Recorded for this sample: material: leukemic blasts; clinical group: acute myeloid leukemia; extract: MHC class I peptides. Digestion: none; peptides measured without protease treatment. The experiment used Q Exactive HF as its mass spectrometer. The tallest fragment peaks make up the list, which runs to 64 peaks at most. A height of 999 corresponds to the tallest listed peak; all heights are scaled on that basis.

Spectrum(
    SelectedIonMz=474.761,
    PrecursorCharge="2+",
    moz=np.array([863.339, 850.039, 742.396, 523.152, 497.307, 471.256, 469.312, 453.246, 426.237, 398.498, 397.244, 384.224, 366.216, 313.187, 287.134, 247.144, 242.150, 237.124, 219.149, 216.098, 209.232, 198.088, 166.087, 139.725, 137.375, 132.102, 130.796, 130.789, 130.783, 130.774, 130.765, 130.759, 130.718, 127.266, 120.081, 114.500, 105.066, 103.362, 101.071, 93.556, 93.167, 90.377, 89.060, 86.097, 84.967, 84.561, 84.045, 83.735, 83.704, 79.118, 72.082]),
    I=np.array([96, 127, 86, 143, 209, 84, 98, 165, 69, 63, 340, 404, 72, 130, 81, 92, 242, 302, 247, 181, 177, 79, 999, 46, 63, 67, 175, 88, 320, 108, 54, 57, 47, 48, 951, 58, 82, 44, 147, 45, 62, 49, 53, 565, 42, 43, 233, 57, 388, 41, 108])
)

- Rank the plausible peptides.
  IQAAISQAF - 99%

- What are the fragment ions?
  - imm Q-NH3, 84.045
- imm L/I, 86.097
- imm Q, 101.071
- imm F, 120.081
- y1, 166.087
- SQ-H2O internal, 198.088
- SQ internal, 216.098
- y2, 237.124
- b2, 242.150
- SQA internal, 287.134
- b3, 313.187
- b4-H2O, 366.216
- b4, 384.224
- a5, 469.312
- b5, 497.307

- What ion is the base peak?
  The m/z 166.087 peak is y1, meaning the last residue (F), charge 1+.

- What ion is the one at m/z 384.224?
  The peak at m/z 384.224 is the ion b4, which here means the first 4 residues (IQAA), charge 1+.

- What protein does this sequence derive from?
  Protein LZIC (LZIC, Q8WZA0), residues 81 to 89.

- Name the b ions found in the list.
  b2, b3, b4 and b5.